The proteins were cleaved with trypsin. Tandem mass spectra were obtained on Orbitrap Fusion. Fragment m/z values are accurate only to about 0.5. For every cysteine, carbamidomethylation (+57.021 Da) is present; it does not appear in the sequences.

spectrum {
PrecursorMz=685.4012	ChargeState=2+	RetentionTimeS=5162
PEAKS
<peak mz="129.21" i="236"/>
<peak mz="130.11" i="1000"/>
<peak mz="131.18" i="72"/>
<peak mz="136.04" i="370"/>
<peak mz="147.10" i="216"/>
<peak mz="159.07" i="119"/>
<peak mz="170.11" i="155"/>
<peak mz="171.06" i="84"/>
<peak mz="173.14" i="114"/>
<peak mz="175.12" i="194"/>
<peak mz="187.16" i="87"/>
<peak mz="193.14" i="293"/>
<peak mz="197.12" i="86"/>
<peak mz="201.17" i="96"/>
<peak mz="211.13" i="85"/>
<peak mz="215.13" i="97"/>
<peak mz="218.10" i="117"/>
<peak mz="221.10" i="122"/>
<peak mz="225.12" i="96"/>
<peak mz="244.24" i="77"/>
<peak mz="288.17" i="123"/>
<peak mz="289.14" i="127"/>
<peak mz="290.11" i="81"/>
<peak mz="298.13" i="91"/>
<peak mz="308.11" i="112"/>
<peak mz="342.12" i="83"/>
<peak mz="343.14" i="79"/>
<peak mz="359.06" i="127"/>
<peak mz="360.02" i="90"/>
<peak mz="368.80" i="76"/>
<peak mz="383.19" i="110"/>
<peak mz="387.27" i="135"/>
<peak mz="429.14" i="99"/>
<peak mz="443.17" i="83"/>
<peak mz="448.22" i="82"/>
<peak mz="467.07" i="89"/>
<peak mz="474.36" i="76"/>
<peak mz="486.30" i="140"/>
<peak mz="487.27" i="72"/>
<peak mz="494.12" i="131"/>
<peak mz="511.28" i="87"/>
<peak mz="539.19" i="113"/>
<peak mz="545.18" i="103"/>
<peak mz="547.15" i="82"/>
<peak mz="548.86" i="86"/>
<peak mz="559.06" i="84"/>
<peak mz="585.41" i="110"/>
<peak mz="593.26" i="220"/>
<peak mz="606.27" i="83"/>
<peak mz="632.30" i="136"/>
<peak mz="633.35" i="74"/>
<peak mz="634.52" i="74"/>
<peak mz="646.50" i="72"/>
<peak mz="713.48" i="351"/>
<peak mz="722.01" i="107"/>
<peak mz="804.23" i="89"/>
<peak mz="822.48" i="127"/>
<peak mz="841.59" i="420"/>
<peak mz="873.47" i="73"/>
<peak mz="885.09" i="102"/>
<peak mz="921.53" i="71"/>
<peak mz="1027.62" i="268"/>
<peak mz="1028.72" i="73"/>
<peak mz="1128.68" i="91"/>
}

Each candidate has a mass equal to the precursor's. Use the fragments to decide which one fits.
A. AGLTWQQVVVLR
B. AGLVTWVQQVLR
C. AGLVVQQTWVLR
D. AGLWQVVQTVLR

A
Match counts for b and y ions: 11 for A, 5 for B, 5 for C and 5 for D.

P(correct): 99%
Fragment annotation: 129.21 (b2+); 159.07 (imm(W)); 175.12 (y1+); 288.17 (y2+); 387.27 (y3+); 486.30 (y4+); 511.28 (b5-H2O+); 585.41 (y5+); 713.48 (y6+); 841.59 (y7+); 1027.62 (y8+); 1028.72 (y8+ M+1); 1128.68 (y9+)